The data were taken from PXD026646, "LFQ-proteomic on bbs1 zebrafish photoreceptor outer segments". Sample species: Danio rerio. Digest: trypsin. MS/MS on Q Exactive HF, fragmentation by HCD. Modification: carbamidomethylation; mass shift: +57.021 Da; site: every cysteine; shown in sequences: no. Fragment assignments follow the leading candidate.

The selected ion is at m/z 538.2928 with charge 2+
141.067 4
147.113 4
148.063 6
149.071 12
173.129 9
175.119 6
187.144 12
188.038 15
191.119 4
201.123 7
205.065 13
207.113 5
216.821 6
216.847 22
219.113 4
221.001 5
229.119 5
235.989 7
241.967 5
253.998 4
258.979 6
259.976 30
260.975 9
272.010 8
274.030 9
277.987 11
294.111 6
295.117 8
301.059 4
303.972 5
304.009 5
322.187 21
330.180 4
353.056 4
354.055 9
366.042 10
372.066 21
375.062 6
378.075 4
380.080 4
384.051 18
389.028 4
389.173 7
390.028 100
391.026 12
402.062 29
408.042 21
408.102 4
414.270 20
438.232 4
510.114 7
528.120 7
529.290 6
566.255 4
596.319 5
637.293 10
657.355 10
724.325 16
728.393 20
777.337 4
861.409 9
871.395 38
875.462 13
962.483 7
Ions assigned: 728.393 (y7), 414.270 (y4), 875.462 (y8), 657.355 (y6), 173.129 (a2), 201.123 (b2), 962.483 (y9), 147.113 (y1), 330.180 (b3-H2O), 438.232 (y8++)
Proposed sequence: LSFAQDPAVK
Confidence: 0.90
Chemical formula: C49H78N12O15 | Error: +0.1 ppm | Cleavages seen: 6 of 9 | From protein: Heat shock 70 kDa protein 4L (hspa4l, X1WBR5) | Position in protein: 750-759 | Protein's organism: Danio rerio | Neutral mass: 1074.571 Da
Further peaks fit a co-eluting peptide: GM[+15.9949]FSAEDFR, charge 2, m/z 538.23; its peaks: 175.119 (y1), 205.065 (b2), 322.187 (y2), 566.255 (y4), 637.293 (y5), 724.325 (y6), 871.395 (y7)